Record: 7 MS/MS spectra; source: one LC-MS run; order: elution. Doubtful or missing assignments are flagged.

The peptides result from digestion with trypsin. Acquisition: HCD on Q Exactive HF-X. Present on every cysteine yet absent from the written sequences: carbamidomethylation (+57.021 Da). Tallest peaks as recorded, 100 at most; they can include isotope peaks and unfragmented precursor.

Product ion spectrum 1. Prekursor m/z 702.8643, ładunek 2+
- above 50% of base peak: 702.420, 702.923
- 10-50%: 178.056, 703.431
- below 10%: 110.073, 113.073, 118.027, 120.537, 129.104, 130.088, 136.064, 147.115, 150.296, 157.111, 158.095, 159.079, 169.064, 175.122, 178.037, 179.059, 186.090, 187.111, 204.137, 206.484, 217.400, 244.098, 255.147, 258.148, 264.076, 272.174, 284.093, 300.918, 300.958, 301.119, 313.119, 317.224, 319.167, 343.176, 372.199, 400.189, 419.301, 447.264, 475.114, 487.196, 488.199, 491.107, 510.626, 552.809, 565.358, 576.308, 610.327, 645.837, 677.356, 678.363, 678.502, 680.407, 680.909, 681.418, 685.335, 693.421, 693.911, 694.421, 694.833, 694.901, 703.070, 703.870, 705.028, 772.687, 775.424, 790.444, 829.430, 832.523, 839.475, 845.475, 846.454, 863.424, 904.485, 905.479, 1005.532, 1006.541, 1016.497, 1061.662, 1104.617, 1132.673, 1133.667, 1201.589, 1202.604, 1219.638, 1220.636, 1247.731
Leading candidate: NADVTNITEKDGK
Match probability: 99%
Monoisotopic mass: 1403.6892 Da
Annotated peaks: b2 = 186.090; y9 = 1005.532; a2 = 158.095; b3 = 301.119; y6 = 677.356; y1-18 = 129.104; y1 = 147.115; y2 = 204.137; y11 = 1219.638; y8 = 904.485; y9 M+1 = 1006.541; b4 = 400.189; y10 = 1104.617; y12^2 = 645.837; b11 = 1201.589; y11^2 = 610.327; y4 = 447.264; y7 = 790.444; y2-17 = 187.111; y1-17 = 130.088; y5 = 576.308; y11 M+1 = 1220.636; y3 = 319.167; b2-17 = 169.064; y6 M+1 = 678.363; b3-17 = 284.093; y10^2 = 552.809

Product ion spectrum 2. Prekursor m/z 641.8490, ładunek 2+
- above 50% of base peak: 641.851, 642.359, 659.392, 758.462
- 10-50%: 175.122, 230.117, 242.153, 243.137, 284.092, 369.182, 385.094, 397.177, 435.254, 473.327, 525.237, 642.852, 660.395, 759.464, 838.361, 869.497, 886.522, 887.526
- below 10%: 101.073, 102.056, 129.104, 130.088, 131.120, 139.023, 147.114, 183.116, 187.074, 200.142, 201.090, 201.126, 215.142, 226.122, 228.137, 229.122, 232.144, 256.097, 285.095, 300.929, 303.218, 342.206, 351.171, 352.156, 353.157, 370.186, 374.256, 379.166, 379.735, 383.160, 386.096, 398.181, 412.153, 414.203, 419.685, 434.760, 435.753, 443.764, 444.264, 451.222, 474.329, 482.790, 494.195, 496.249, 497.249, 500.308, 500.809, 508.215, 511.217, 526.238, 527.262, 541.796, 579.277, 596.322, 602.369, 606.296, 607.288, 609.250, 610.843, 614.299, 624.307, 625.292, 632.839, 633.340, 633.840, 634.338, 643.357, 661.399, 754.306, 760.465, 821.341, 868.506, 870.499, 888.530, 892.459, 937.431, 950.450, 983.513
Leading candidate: N(-nh3)GEIQVGEVAKR
Match probability: 70%
Annotated peaks: y6 = 659.392; precursor^2 = 641.851; y7 = 758.462; b4 = 397.177; y8 = 886.522; y6 M+1 = 660.395; y7 M+1 = 759.464; int EI = 243.137; y8-17^2 = 435.254; int IQ = 242.153; y8 M+1 = 887.526; y1 = 175.122; b5 = 525.237; a4 = 369.182; b3 = 284.092; y8-17 = 869.497; y4 = 473.327; y8^2 = 443.764; y8-18^2 = 434.760; y3 = 374.256; precursor-17^2 = 633.340; y9^2 = 500.308; b4 M+1 = 398.181; int EI-28 = 215.142; b6 = 624.307; y5 = 602.369; y8-17^2 M+1 = 435.753; precursor-17^2 M+1 = 633.840; immonium Q = 101.073; y8^2 M+1 = 444.264; int QVGE = 414.203; y6 M+2 = 661.399; y8-17 M+1 = 870.499; y9^2 M+1 = 500.809; y2 = 303.218; int AK = 200.142; y7 M+2 = 760.465; precursor-18^2 = 632.839; y4 M+1 = 474.329; int EV-28 = 201.126; y8 M+2 = 888.530; b5 M+1 = 526.238; immonium E = 102.056; int QV = 228.137; a3 = 256.097; y7^2 = 379.735; y8-18 = 868.506; int EV = 229.122; b4-18 = 379.166; int GE = 187.074; a4 M+1 = 370.186; b6-18 = 606.296; b5-17 = 508.215; precursor-17^2 M+2 = 634.338; b3 M+1 = 285.095

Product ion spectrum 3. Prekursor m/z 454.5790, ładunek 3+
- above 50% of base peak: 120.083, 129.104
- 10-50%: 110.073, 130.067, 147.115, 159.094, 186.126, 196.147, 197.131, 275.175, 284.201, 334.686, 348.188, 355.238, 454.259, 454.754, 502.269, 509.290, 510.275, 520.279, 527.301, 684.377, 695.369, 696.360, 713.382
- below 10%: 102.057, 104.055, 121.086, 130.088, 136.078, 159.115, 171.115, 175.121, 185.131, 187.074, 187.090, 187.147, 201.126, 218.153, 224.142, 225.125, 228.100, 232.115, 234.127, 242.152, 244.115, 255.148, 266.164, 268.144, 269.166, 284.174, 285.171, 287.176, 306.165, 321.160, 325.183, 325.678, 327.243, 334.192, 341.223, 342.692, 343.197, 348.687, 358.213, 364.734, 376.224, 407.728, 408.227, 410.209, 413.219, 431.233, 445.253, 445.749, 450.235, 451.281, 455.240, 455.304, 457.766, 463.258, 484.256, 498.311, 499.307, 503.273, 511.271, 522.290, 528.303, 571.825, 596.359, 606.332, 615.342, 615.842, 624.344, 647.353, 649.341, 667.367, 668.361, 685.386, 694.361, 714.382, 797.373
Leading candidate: no reliable match

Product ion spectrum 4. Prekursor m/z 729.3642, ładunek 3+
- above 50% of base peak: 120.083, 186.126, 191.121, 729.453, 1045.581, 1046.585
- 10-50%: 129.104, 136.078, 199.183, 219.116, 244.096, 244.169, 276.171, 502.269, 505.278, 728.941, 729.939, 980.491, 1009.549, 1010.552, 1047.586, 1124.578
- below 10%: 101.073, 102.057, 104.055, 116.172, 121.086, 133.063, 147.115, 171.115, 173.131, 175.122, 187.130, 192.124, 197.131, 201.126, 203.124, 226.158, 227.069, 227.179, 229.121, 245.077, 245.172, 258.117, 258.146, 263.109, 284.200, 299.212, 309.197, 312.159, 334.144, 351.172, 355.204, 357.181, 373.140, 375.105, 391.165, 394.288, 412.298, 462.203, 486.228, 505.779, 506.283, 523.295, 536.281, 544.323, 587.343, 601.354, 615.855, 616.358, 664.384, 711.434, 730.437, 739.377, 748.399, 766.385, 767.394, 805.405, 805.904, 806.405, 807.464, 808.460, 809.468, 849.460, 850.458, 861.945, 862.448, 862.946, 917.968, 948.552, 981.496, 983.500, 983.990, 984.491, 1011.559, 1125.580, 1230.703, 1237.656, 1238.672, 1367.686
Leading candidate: AFDQLDQEIDPTFKYEPK via the M+2 peak
Match probability: 95%
Monoisotopic mass: 2183.0423 Da
Annotated peaks: a2 = 191.121; immonium F = 120.083; y1-18 = 129.104; y2 = 244.169; b2 = 219.116; y8 = 1009.549; y8 M+1 = 1010.552; y8^2 = 505.278; immonium Y = 136.078; y9 = 1124.578; y8^2 M+1 = 505.779; b3 = 334.144; y9 M+1 = 1125.580; y13^2 M+1 = 805.904; int DQE = 373.140; y13^2 = 805.405; int LDQE = 486.228; int PTFKYE = 766.385; y14^2 M+1 = 862.448; y1 = 147.115; int DQL = 357.181; immonium Q = 101.073; a2 M+1 = 192.124; y4 = 536.281; y13^2 M+2 = 806.405; y14^2 = 861.945; immonium F M+1 = 121.086; b4 = 462.203; y2 M+1 = 245.172; y10 = 1237.656; y14^2 M+2 = 862.946; y2-18 = 226.158; immonium E = 102.057; y12-17^2 = 739.377; y8^2 M+2 = 506.283; y8 M+2 = 1011.559; int PTFKYE M+1 = 767.394; y3-18 = 355.204; int FDQ = 391.165

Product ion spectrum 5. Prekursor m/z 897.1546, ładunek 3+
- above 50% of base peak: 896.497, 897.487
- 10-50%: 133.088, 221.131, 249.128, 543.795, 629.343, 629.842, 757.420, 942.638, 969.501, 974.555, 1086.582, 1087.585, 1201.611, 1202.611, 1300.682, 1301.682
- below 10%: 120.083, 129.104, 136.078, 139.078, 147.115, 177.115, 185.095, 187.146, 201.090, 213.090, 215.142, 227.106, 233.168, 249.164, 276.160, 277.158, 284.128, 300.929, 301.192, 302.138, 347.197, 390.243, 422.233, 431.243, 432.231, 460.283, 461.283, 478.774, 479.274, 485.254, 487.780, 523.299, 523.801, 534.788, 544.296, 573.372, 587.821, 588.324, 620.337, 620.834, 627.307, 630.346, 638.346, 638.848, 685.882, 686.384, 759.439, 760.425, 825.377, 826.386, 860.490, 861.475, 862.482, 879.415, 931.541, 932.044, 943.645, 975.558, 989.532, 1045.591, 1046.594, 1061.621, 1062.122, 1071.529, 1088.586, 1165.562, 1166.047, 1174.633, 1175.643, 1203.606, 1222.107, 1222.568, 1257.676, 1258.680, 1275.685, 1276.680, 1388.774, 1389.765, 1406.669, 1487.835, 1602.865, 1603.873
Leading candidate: TRLFNQTLAETLVDPETGEILAEK via the M+1 peak
Match probability: 99%
Monoisotopic mass: 2687.4018 Da
Annotated peaks: y10 = 1086.582; y11 = 1201.611; y10 M+1 = 1087.585; y10^2 = 543.795; y12 = 1300.682; b11-18^2 = 629.343; y11 M+1 = 1202.611; b8 = 974.555; y12 M+1 = 1301.682; b11-18^2 M+1 = 629.842; y10^2 M+1 = 544.296; b7 = 861.475; int AET-18 = 284.128; b9 = 1045.591; y8 = 860.490; immonium F = 120.083; b11^2 = 638.346; b10 = 1174.633; b11-18 = 1257.676; b14 = 1602.865; b11 = 1275.685; b11^2 M+1 = 638.848; y3 = 347.197; y4 = 460.283; b8 M+1 = 975.558; int DP = 213.090; b9^2 = 523.299; int TL = 215.142; b10^2 = 587.821; b12 = 1388.774; b6 = 760.425; y7 = 759.439; b11-18 M+1 = 1258.680; int PE = 227.106; b12-18^2 = 685.882; b14 M+1 = 1603.873; y1 = 147.115; b8-18^2 = 478.774; int TL-28 = 187.146; y10 M+2 = 1088.586; b10 M+1 = 1175.643; int AE = 201.090; b9 M+1 = 1046.594; b8^2 = 487.780; y11 M+2 = 1203.606; b12-18^2 M+1 = 686.384; b12 M+1 = 1389.765; y5 = 573.372; b13 = 1487.835; b9^2 M+1 = 523.801; b11 M+1 = 1276.680; b11-18^2 M+2 = 630.346; int AET = 302.138; b7-18^2 = 422.233; y9 = 989.532; y10-18^2 = 534.788; y1-18 = 129.104; y2 = 276.160; b8-18^2 M+1 = 479.274; b7 M+1 = 862.482; int PETGEI = 627.307; b10^2 M+1 = 588.324; b7^2 = 431.243; int DP-28 = 185.095

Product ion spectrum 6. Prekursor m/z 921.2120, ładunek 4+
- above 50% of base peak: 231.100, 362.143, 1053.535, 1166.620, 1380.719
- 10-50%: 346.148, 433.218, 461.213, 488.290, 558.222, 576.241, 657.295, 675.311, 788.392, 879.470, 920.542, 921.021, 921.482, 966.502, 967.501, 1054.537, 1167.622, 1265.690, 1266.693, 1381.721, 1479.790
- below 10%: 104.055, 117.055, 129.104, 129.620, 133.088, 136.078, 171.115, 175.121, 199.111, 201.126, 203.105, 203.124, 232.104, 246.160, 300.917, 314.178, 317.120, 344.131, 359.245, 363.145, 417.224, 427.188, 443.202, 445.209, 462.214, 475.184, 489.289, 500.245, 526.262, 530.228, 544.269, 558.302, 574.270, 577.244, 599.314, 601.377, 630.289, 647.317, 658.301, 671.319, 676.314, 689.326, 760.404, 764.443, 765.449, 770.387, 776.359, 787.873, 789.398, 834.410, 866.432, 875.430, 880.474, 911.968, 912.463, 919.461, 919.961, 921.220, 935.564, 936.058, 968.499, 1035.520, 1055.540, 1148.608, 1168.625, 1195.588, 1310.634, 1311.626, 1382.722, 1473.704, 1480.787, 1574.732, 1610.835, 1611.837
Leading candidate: TPTADLEDNKPGLADEVALGVTYDDIDDYLEGKK via the M+1 peak
Match probability: 90%
Monoisotopic mass: 3679.7629 Da
Annotated peaks: b6 = 599.314; y11 = 1310.634; b18^2 = 919.461; b17-17^2 = 875.430; immonium Y = 136.078; y12 = 1473.704; y13 = 1574.732; a2 = 171.115; y1-18 = 129.104; y13^2 = 787.873; b18^2 M+1 = 919.961; b2 = 199.111; y10 = 1195.588; b16^2 = 834.410

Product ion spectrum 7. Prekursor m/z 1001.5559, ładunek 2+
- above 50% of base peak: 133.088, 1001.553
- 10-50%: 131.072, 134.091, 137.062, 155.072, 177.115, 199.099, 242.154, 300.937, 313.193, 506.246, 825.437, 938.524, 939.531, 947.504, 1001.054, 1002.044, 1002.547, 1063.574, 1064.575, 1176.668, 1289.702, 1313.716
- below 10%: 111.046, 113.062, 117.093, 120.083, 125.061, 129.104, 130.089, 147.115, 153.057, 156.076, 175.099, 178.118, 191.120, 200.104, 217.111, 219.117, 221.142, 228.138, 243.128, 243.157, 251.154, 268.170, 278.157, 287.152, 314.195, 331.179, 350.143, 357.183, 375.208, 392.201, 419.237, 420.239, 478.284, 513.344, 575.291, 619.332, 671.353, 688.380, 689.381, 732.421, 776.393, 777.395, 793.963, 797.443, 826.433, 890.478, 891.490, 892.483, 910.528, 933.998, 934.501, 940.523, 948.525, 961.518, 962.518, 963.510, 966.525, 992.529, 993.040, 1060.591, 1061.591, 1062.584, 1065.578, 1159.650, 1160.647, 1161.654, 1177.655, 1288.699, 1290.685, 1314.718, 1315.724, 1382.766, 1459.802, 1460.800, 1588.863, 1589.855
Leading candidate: AFLENLHLPSFIINNMK via the M+1 peak
Match probability: 99%
Monoisotopic mass: 2000.0554 Da
Annotated peaks: precursor^2 M+1 = 1001.553; y9 = 1063.574; precursor^2 = 1001.054; y9 M+1 = 1064.575; b8 = 938.524; b7 = 825.437; y4 = 506.246; y11 = 1313.716; b8 M+1 = 939.531; y10 = 1176.668; y11 M+1 = 1314.718; y1-18 = 129.104; b6 = 688.380; a7 = 797.443; b7 M+1 = 826.433; b2 = 219.117; a8 = 910.528; y5 = 619.332; immonium F = 120.083; y1 = 147.115; int LEN = 357.183; y3 = 392.201; y9 M+2 = 1065.578; precursor-17^2 = 992.529; b6-17 = 671.353; y2 = 278.157; y11 M+2 = 1315.724; a2 = 191.120; b5 = 575.291; int NLHL = 478.284; b6 M+1 = 689.381; y6 = 732.421; y8 = 966.525; b12 = 1382.766; y1-17 = 130.089